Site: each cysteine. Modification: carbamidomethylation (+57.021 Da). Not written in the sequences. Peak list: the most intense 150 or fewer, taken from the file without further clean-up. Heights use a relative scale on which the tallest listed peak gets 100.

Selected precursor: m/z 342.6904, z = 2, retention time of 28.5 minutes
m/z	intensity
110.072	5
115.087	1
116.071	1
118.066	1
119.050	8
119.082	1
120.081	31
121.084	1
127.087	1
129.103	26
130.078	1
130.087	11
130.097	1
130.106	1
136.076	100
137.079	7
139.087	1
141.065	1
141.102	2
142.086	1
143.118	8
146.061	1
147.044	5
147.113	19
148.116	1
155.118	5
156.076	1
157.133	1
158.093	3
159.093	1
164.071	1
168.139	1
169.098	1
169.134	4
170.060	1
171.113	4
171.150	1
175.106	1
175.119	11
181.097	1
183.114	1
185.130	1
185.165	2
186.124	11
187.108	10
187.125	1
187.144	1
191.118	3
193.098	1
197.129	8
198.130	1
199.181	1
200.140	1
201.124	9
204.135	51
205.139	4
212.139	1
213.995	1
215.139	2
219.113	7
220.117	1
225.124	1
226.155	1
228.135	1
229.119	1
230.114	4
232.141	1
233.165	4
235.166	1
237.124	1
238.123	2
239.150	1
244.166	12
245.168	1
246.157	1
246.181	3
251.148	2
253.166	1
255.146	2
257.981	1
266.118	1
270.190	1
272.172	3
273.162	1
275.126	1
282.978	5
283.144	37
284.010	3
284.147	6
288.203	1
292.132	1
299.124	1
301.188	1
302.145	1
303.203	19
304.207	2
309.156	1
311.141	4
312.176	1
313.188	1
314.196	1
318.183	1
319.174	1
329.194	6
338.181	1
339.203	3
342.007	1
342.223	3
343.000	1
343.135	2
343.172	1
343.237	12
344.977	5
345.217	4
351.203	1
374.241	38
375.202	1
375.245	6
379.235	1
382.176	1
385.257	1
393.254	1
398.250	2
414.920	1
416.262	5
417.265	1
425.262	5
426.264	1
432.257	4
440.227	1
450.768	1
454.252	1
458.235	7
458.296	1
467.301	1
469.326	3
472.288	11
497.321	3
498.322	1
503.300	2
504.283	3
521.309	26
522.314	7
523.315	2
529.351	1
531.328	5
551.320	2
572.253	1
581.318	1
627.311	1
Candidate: YFAVGK, probability 99%
Share of listed intensity explained: 64% | Neutral mass: 683.366 Da | Stretches of unproven order: none
Fragment ions:
120.081: imm F
121.084: imm F M+1
129.103: y1-H2O
130.087: y1-NH3
136.076: imm Y
137.079: imm Y M+1
143.118: internal AV-CO
147.113: y1
148.116: y1 M+1
171.113: internal AV
186.124: y2-H2O
187.108: y2-NH3
187.125: y2-H2O M+1
191.118: internal FA-CO
204.135: y2
205.139: y2 M+1
219.113: internal FA
220.117: internal FA M+1
228.135: internal AVG
283.144: a2
284.147: a2 M+1
303.203: y3
304.207: y3 M+1
311.141: b2
318.183: internal FAV
374.241: y4
375.202: internal FAVG
375.245: y4 M+1
382.176: b3
504.283: y5-NH3
521.309: y5
522.314: y5 M+1
523.315: y5 M+2

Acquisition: The sample material stems from Homo sapiens. Cleavage enzyme: trypsin. The fragmentation method was HCD.